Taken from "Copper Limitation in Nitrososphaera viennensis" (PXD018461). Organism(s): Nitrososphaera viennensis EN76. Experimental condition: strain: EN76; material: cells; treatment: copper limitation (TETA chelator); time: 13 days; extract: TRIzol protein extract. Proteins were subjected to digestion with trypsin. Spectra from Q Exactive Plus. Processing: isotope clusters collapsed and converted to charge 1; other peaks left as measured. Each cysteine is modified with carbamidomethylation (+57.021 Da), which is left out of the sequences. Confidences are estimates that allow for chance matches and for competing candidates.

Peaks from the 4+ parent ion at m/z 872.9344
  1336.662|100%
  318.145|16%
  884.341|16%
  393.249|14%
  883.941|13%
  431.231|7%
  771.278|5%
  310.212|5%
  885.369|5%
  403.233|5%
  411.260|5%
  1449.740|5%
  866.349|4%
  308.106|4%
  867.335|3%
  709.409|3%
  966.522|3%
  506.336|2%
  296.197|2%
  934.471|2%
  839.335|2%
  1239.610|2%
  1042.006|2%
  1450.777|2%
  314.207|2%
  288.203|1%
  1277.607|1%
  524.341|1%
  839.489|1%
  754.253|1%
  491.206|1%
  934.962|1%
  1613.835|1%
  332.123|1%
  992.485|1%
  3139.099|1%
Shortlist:
* FCDSFNIPIVTLVDTPGYLPGTDQEHNGIIR 90%
PTMs: only the fixed ones | Precursor mass error: +0.1 ppm | Cleavages seen: 10 of 30 | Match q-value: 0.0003 | Protein match: Acetyl-CoA/ propionyl-CoA carboxylase, carboxyltransferase subunit (accB, A0A060HG54) | Measured neutral mass: 3487.708 Da | Residues the ladder does not order: F1-C2, D3-N6, I7-D14, P16-Y18, G21-D23, Q24-E25, H26-I29, I30-R31
Annotation: y_2 (288.203), internal-IVT-H2O (296.197), b_2 (308.106), internal-PIV (310.212), internal-IVT (314.207), internal-PGY (318.145), internal-PIVT (411.260), internal-PGYL (431.231), internal-PIVTL (524.341), y_6 (709.409), b_6-NH3 (754.253), b_6 (771.278), b_7-H2O (866.349), b_7-NH3 (867.335), y_16²⁺ (883.941), y_17²⁺ (934.471), y_8 (966.522), y_11 (1239.610), b_11-NH3 (1277.607), y_12 (1336.662), y_13 (1449.740)